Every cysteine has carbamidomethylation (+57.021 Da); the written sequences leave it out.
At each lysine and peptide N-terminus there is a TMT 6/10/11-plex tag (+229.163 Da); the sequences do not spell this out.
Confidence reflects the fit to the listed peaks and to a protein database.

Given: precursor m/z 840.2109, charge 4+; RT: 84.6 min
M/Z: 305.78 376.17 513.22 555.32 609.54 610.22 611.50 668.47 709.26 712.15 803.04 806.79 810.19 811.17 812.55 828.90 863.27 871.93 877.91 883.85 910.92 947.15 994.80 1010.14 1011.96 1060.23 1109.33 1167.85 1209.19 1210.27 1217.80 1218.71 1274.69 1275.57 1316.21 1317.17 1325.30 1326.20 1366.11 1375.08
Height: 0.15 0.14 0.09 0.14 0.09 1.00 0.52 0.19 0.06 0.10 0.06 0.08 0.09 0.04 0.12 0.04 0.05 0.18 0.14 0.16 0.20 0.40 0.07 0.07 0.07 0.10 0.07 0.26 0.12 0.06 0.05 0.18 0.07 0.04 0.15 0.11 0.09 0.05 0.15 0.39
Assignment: ENEGFGFVIISSLNRPESGATITVPHK
Certainty: 0.99
Other contenders: none close
Chemical formula: C145[13C]8H243N37[15N]2O45 | Calculated mass: 3356.8134 Da | Precursor error: +0.3 ppm | Share of listed intensity explained: 63% | Bonds covered: 12 of 26 | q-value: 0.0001 | Order taken from the database: E1-G6, S11-R15, P16-E17, S18-A20, T21-I22
Marked peaks: 376.17 -> y1+; 513.22 -> y2+; 610.22 -> y3+; 305.78 -> y3++; 709.26 -> y4+; 810.19 -> y5+; 1011.96 -> y17++; 863.27 -> b6+; 1010.14 -> b7+; 1109.33 -> b8+; 555.32 -> b8++; 668.47 -> b10++; 947.15 -> b15++; 1060.23 -> b17++; 1167.85 -> b20++; 1274.69 -> b22++; 1325.30 -> b23++; 1375.08 -> b24++; 1209.19 -> b21-H2O++; 1316.21 -> b23-H2O++; 1366.11 -> b24-NH3++ or b24-H2O++; 811.17 -> y5+ isotope

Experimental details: The sample material stems from Mus musculus. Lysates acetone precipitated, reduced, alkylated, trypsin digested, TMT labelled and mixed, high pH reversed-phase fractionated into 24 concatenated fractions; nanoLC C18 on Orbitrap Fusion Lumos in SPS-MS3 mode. The protease here was trypsin. Frag. method: CID. Fragments were measured at unit resolution, so match them within 0.5 m/z.